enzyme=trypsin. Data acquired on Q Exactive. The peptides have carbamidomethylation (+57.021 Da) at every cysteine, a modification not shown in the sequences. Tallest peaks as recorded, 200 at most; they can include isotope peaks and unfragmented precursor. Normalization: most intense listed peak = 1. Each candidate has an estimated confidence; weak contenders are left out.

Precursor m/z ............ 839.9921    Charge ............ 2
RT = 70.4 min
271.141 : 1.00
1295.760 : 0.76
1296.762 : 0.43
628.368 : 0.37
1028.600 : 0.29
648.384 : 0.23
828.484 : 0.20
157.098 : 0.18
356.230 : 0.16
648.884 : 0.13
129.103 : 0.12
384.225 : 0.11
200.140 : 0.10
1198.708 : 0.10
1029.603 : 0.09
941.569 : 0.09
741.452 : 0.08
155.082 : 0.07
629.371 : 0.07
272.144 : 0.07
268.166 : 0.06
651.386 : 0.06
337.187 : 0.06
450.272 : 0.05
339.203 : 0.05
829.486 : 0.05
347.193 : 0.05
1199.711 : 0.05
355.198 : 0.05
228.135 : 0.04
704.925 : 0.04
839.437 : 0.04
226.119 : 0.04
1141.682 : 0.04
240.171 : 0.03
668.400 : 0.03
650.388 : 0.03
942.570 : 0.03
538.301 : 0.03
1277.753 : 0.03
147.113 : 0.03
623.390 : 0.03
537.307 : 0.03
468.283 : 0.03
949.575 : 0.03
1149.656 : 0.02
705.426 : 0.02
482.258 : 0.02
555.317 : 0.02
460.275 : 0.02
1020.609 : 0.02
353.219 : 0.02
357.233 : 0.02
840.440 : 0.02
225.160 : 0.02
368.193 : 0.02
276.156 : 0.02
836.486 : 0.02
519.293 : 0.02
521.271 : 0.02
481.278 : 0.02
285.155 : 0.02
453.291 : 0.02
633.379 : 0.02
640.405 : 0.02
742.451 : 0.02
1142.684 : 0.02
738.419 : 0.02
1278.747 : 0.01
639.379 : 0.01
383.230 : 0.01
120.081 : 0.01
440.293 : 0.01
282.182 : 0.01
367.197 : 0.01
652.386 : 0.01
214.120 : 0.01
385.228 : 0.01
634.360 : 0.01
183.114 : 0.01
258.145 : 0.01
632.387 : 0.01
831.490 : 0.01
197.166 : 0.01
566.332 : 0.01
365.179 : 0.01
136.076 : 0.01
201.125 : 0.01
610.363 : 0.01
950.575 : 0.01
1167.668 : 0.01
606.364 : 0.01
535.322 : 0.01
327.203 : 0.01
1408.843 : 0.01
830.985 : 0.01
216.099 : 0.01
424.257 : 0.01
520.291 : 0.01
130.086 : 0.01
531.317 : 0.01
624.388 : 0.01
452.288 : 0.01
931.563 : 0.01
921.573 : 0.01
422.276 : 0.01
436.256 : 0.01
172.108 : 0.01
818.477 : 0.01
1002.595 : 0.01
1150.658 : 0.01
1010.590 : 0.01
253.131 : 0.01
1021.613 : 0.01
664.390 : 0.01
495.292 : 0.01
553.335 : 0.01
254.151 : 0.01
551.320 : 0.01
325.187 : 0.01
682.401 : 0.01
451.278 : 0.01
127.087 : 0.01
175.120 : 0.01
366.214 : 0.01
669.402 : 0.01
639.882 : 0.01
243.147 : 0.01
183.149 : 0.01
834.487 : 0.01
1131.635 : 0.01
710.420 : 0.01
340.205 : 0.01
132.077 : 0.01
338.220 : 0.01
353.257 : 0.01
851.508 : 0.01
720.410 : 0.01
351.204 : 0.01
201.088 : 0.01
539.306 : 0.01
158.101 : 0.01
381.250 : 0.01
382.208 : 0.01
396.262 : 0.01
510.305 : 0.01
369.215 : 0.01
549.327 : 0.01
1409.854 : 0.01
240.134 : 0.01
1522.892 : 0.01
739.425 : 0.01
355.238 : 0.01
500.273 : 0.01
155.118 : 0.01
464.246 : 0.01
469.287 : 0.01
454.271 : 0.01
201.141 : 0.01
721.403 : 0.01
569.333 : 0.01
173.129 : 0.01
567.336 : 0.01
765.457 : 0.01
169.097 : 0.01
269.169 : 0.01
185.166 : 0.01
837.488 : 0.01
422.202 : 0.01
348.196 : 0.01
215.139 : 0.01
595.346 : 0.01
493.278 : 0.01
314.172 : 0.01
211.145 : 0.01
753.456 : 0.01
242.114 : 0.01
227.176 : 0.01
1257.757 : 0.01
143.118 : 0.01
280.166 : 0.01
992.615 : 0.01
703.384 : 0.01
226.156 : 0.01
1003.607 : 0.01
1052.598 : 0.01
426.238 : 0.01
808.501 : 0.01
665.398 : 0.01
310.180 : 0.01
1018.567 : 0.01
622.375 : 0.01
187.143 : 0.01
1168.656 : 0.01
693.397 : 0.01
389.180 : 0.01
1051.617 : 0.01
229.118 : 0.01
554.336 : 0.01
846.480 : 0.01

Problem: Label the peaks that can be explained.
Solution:
- y1, 147.113
- y2, 276.156
- y3, 347.193
- y4, 460.275
- y5, 531.317
- y6, 628.368
- y7, 741.452
- y8, 828.484
- y9, 941.569
- y10, 1028.600
- y11, 1141.682
- y12, 1198.708
- y13, 1295.760
- y13++, 648.384
- y14, 1408.843
- y14++, 704.925
- y15, 1522.892
- b2, 157.098
- b3, 271.141
- b4, 384.225
- b5, 481.278
- b6, 538.301
- b7, 651.386
- b8, 738.419
- b9, 851.508
- b11, 1051.617
- y1-NH3, 130.086
- y2-H2O, 258.145
- y6-H2O, 610.363
- y10-H2O, 1010.590
- y13-H2O, 1277.753
- y13-H2O++, 639.379
- b3-H2O, 253.131
- b4-H2O, 366.214
- b4-NH3, 367.197
- b5-NH3, 464.246
- b6-NH3, 521.271
- b7-H2O, 633.379
- b7-NH3, 634.360
- b8-H2O, 720.410
- b12-NH3, 1131.635
- a2, 129.103
- a3, 243.147
- a4, 356.230
- a6, 510.305
- a7, 623.390
- a8, 710.420
- prec-H2O++, 830.985
- int. PG-CO, 127.087
- int. PG, 155.082
- int. PA, 169.097
- int. IS-CO, 173.129
- int. IS-H2O, 183.114
- int. LP-CO, 183.149
- int. NL-CO, 200.140
- int. AE, 201.088
- int. IS, 201.125
- int. LP, 211.145
- int. VN, 214.120
- int. NL, 228.135
- int. LPG, 268.166
- int. LPA, 282.182
- int. LAE, 314.172
- int. NLP, 325.187
- int. VNL, 327.203
- int. PALA, 353.219
- int. PGIS, 355.198
- int. SLPA, 369.215
- int. LPGI, 381.250
- int. NLPG, 382.208
- int. VNLP, 424.257
- int. PGISI, 468.283
- int. PALAE, 482.258
- int. PGISIS, 555.317
- b2 iso1, 158.101
- int. NL-CO iso1, 201.141
- int. LPG iso1, 269.169
- b3 iso1, 272.144
- y3 iso1, 348.196
- a4 iso1, 357.233
- b4 iso1, 385.228
- int. PGISI iso1, 469.287
- b6 iso1, 539.306
- a7 iso1, 624.388
- y6 iso1, 629.371
- y13-H2O++ iso1, 639.882
- y13++ iso1, 648.884
- b7 iso1, 652.386
- y14++ iso1, 705.426
- b8-H2O iso1, 721.403
- b8 iso1, 739.425
- y7 iso1, 742.451
- y8 iso1, 829.486
- prec-H2O++ iso1, 831.490
- y9 iso1, 942.570
- y10 iso1, 1029.603
- y11 iso1, 1142.684
- y12 iso1, 1199.711
- y13-H2O iso1, 1278.747
- y13 iso1, 1296.762
- y14 iso1, 1409.854

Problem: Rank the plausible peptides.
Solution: GVNLPGISISLPALAEK, 99%